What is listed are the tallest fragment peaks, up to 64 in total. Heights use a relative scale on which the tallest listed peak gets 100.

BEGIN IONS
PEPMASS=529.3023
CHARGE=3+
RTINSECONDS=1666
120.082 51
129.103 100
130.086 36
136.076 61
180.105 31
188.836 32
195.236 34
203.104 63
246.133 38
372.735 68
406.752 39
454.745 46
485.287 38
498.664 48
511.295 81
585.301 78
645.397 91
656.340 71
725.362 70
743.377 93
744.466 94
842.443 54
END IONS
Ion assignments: y1-H2O = 129.10; y7 = 744.47; b7 = 743.38; y6 = 645.40; b5 = 585.30; b6 = 656.34; b7-H2O = 725.36; y7++ = 372.74; b8 = 842.44; y1-NH3 = 130.09
Proposed peptide: RGEIEASVVADAIKK
Confidence: fairly confident, 90%
Mods: none
Error: +1.0 ppm
Bonds covered: 5 of 14
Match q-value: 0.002
Measured neutral mass: 1584.885 Da
Residues whose order the peaks leave open: R1-E5, A10-K15

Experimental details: The protease used was trypsin. MS2 spectra: HCD, acquired on LTQ Orbitrap Elite.